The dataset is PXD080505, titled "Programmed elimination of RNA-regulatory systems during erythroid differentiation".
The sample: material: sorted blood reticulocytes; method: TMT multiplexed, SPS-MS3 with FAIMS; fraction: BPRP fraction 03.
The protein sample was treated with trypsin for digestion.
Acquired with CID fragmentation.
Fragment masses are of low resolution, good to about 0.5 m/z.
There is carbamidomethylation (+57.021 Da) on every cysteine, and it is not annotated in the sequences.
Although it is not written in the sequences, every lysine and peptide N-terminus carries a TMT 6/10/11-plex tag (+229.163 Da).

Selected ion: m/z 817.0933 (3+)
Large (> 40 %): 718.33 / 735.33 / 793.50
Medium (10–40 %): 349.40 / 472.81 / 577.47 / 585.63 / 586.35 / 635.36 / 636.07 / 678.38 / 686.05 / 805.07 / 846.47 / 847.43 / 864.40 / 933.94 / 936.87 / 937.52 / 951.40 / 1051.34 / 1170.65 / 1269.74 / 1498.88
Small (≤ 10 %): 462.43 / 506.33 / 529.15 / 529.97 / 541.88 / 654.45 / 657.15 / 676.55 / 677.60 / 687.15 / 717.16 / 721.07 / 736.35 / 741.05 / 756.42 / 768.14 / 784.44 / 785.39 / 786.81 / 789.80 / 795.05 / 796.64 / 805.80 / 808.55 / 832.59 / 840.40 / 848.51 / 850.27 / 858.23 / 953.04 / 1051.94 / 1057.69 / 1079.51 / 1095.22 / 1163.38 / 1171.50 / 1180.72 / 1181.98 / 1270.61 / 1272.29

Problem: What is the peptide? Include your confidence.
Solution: LGDSSSAPLLVTQSEGTDLSSR
Chance of being right: 0.99

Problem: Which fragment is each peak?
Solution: 462.43 y4, 472.81 b8^2, 635.36 b11^2, 678.38 y6, 686.05 b12^2, 718.33 y7-NH3, 735.33 y7, 736.35 y7+i, 741.05 b13-H2O^2, 784.44 b14-H2O^2, 793.50 b14^2, 846.47 y8-H2O, 847.43 b7, 848.51 b7+i, 864.40 y8, 936.87 b17^2, 951.40 y9, 1051.34 b19^2, 1057.69 b9, 1079.51 y10, 1170.65 b10, 1171.50 b10+i, 1269.74 b11, 1270.61 b11+i, 1498.88 b13

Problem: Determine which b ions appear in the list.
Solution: b7, b8, b9, b10, b11, b12, b13, b14, b17 and b19.